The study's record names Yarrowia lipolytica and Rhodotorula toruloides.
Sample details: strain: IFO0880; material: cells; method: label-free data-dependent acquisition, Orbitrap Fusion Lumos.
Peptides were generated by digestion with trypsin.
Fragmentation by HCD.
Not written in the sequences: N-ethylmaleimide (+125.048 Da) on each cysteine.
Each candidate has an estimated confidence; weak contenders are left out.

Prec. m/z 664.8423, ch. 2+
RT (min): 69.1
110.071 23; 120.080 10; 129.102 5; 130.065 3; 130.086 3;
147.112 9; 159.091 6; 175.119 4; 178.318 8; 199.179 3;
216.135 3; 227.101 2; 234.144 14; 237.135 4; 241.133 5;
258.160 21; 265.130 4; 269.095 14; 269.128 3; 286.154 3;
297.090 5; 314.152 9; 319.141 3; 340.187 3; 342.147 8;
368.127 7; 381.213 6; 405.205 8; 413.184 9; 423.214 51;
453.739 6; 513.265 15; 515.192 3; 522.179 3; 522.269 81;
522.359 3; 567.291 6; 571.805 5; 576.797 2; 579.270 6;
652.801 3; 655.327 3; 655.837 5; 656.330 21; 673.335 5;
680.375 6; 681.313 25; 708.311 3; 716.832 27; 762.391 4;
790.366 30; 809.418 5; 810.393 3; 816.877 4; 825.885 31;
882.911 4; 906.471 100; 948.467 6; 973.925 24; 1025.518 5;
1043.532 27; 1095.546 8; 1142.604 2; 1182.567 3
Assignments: 147.112: y1, 234.144: y2, 381.213: y3, 567.291: y4, 680.375: y5, 809.418: y6, 906.471: y7, 453.739: y7^2, 1043.532: y8, 522.269: y8^2, 1142.604: y9, 571.805: y9^2, 286.154: b2, 423.214: b3, 762.391: b6, 948.467: b7, 1095.546: b8, 1182.567: b9, 129.102: y1-18, 130.086: y1-17, 216.135: y2-18, 1025.518: y8-18, 513.265: y8-18^2, 405.205: b3-18, 258.160: a2, 655.837: precursor-18^2, 656.330: precursor-17^2, 227.101: internal PE, 237.135: internal VH, 340.187: internal PEL, 673.335: internal PELWF, 110.071: imm H, 120.080: imm F, 159.091: imm W
Best candidate: WVHPELWFSK
Reliability: secure, 99%
Chemical formula: C67H89N15O14
Monoisotopic mass: 1327.6713 Da
Precursor mass error: -1.0 ppm
Bonds covered: 9 of 9
Source protein: Glycosyl transferase (FGENESH: predicted gene_5.516, A0A0K3CF00)
Position in protein: 244-253
Measured neutral mass: 1327.670 Da